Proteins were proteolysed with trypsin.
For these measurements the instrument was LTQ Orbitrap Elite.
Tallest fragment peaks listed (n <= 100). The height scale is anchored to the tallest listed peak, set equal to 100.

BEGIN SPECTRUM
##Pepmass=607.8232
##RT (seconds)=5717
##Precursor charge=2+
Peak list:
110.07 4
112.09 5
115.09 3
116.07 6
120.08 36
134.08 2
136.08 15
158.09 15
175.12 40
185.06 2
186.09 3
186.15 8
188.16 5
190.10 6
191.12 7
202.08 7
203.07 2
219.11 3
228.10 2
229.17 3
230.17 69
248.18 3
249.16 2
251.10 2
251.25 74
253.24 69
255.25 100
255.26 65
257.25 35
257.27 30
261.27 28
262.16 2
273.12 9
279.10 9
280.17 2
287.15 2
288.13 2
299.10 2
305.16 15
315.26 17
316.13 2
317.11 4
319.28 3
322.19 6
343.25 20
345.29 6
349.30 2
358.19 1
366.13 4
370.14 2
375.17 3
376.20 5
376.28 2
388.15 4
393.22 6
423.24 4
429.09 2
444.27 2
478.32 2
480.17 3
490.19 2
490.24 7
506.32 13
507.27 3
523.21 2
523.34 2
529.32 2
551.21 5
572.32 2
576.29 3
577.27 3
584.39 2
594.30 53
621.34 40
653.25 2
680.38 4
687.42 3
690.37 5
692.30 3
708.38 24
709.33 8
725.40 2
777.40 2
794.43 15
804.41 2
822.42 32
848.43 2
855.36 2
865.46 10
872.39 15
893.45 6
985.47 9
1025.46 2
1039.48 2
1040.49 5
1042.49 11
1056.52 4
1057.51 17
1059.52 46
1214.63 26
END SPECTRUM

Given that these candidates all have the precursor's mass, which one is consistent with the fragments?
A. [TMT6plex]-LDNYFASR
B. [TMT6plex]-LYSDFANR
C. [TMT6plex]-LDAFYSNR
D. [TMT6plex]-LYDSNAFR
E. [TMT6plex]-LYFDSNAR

Choice D ([TMT6plex]-LYDSNAFR). Matched b and y fragment ions: 5 for A, 7 for B, 5 for C, 13 for D and 5 for E.

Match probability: 0.99
Fragment assignments: 112.09 imm(R-NH3), 120.08 imm(F), 136.08 imm(Y), 158.09 y1-NH3, 175.12 y1, 230.17 intact tag, 273.12 SNA internal, 299.10 DSN-H2O internal, 305.16 y2-NH3, 315.26 a1, 317.11 DSN internal, 322.19 y2, 343.25 b1, 366.13 YDS internal, 376.20 y3-NH3, 388.15 DSNA internal, 393.22 y3, 478.32 a2, 480.17 YDSN internal, 490.24 y4-NH3, 506.32 b2, 507.27 y4, 576.29 y5-H2O, 577.27 y5-NH3, 594.30 y5, 621.34 b3, 680.38 a4, 690.37 b4-H2O, 692.30 y6-NH3, 708.38 b4, 709.33 y6, 794.43 a5, 804.41 b5-H2O, 822.42 b5, 855.36 y7-NH3, 865.46 a6, 872.39 y7, 893.45 b6, 1214.63 p